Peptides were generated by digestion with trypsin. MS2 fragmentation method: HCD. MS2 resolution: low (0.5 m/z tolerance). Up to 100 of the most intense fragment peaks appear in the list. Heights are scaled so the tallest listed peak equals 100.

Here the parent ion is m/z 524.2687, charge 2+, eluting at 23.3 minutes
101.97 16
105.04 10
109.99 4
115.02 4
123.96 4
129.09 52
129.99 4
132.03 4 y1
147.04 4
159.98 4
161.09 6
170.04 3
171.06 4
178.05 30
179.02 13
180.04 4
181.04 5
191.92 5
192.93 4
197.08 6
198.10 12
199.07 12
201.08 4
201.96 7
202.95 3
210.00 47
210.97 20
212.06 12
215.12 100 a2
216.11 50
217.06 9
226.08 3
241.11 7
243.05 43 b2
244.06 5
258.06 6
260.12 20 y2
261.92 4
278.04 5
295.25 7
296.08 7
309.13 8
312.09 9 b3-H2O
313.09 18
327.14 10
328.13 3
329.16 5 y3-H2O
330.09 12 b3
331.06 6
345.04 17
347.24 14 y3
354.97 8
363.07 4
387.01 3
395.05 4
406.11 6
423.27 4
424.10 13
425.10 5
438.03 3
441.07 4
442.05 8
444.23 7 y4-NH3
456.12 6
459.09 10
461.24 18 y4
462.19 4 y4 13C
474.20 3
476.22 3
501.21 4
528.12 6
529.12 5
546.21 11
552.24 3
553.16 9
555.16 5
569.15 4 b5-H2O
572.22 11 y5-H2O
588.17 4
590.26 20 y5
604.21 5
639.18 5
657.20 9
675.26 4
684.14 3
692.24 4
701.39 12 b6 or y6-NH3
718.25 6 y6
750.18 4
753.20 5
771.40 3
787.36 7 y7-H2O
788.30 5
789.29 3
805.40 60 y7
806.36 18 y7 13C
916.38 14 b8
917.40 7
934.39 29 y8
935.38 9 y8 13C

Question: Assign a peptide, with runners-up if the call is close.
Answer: IESQENSKL
ID confidence: 99%
Lower-ranked matches: none in contention

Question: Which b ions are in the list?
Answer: b2, b3 and b8.

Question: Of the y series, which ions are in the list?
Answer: y1, y2, y3, y4, y5, y6, y7 and y8.